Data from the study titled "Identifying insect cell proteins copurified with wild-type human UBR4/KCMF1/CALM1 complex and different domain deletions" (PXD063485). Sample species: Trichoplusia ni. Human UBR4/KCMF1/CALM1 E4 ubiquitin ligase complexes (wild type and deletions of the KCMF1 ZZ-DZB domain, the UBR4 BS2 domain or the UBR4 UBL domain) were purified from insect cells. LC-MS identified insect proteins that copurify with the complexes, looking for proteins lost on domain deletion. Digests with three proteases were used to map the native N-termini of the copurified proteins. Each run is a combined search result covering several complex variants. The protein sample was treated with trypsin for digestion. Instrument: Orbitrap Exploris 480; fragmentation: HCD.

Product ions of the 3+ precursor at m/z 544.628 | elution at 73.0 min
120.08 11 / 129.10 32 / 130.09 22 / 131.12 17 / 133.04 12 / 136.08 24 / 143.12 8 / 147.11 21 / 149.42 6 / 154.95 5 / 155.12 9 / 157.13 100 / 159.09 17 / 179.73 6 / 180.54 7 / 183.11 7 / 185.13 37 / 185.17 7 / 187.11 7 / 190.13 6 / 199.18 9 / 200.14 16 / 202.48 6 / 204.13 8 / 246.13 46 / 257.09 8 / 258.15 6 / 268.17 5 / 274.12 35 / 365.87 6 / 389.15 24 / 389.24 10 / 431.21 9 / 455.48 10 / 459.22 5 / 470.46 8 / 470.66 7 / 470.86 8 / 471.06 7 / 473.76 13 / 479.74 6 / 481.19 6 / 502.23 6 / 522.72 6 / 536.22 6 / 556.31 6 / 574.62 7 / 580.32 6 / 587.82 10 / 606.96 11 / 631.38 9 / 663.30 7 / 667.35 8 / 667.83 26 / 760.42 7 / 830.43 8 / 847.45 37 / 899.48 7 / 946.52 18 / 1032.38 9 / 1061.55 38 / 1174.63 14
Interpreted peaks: 147.11: y1, 389.24: y3, 631.38: y5, 760.42: y6, 847.45: y7, 946.52: y8, 473.76: y8^2, 1061.55: y9, 1174.63: y10, 587.82: y10^2, 667.83: y11^2, 185.13: b2, 129.10: y1-H2O, 130.09: y1-NH3, 258.15: y2-H2O, 830.43: y7-NH3, 157.13: a2, 187.11: VS internal, 246.13: IC[+57.0215]-CO internal, 274.12: IC[+57.0215] internal, 389.15: C[+57.0215]LD internal, 459.22: SENK internal, 502.23: IC[+57.0215]LD internal, 133.04: immonium C(cam)
Putative peptide: ALIC[+57.0215]LDVSENKLEK
Reliability: 99%
Molecular formula: C70H122N18O24S
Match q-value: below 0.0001
Measured neutral mass: 1630.862 Da
Order not fixed by the main ion series: A1-L2, N10-K11, L12-E13